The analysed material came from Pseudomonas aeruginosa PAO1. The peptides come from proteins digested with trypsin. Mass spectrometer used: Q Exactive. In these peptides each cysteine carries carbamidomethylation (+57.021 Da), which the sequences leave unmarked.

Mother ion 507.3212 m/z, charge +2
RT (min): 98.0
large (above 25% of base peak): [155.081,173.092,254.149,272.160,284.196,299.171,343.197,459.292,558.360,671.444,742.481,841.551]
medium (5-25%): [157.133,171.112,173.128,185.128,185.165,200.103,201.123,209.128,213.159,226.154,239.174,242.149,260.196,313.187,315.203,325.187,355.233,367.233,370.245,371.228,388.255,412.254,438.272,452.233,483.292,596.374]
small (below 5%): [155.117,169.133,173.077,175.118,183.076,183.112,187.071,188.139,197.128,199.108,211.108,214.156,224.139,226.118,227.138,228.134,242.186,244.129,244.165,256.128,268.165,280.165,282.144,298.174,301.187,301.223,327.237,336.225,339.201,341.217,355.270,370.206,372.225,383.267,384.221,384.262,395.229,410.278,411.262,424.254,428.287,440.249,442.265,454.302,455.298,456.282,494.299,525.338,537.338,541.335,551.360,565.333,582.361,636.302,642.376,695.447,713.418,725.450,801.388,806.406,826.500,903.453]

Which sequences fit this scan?
ATVAIVAQLK, 99%

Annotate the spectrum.
742.481 -> y7; 558.360 -> y5; 254.149 -> b3-H2O; 671.444 -> y6; 459.292 -> y4; 173.092 -> b2; 299.171 -> VAQ internal; 272.160 -> b3; 284.196 -> VAI internal; 841.551 -> y8; 343.197 -> b4; 155.081 -> b2-H2O; 171.112 -> VA internal; 260.196 -> y2; 173.128 -> TV-CO internal; 371.228 -> y3-NH3; 412.254 -> IVAQ internal; 200.103 -> AQ internal; 388.255 -> y3; 355.233 -> AIVA internal; 185.128 -> AI internal; 370.245 -> y3-H2O; 213.159 -> IV internal; 201.123 -> TV internal; 313.187 -> AQL internal; 185.165 -> IV-CO internal; 325.187 -> b4-H2O; 157.133 -> AI-CO internal; 242.149 -> QL internal; 438.272 -> b5-H2O; 315.203 -> a4; 183.112 -> TV-H2O internal; 442.265 -> y4-NH3; 383.267 -> VAIV internal; 242.186 -> y2-H2O; 214.156 -> QL-CO internal; 456.282 -> b5; 244.165 -> a3; 537.338 -> b6-H2O; 336.225 -> y6++; 541.335 -> y5-NH3; 725.450 -> y7-NH3; 428.287 -> a5